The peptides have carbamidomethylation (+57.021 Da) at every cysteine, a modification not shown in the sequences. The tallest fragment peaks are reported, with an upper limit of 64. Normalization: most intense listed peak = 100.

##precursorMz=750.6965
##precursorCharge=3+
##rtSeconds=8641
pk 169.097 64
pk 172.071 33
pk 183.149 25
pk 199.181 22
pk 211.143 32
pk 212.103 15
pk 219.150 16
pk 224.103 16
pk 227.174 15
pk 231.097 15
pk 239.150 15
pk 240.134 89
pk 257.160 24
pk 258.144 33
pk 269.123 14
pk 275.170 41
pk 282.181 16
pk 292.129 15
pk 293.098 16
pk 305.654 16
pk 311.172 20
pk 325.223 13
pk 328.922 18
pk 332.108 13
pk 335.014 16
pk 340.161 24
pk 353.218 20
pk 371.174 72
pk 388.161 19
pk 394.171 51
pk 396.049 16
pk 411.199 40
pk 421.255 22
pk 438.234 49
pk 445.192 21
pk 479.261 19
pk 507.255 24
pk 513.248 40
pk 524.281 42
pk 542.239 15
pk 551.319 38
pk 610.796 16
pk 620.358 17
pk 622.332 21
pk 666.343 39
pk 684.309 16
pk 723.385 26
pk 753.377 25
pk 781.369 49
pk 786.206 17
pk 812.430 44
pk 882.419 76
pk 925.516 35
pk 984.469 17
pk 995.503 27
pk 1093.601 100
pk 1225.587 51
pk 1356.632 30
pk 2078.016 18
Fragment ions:
240.13,internal PAA
882.42,y7
371.17,internal ICP
1225.59,y10
394.17,b5-NH3
781.37,b8
438.23,y3
524.28,b6
275.17,y2
411.20,b5
513.25,internal PAAIC
666.34,y5
551.32,y4
172.07,b2
258.14,y2-NH3
1356.63,y11
995.50,y8
340.16,b4
257.16,y2-H2O
507.26,b6-NH3
445.19,internal LTDD
353.22,internal PAAI
684.31,b7
269.12,b3
332.11,internal TDD
Potential peptides:
1. GNPAAICPLMTELTDDLYQK: 99%
Modifications: only the fixed ones; Molecular formula: C97H156N24O33S2; Calculated monoisotopic mass: 2249.0708 Da; Explained intensity: 55%; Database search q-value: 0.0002; From protein: Phenazine biosynthesis like protein domain containing (PBLD, A0A671YQH4); Position in protein: 56-75; Species: Sparus aurata; Neutral mass: 2249.068 Da

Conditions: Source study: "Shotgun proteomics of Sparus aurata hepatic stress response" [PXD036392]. The sample is from Sparus aurata. Sample conditions: material: liver; trial: net handling; time: 45 days. Digestion of the proteins employed trypsin. The measurements were made on Q Exactive.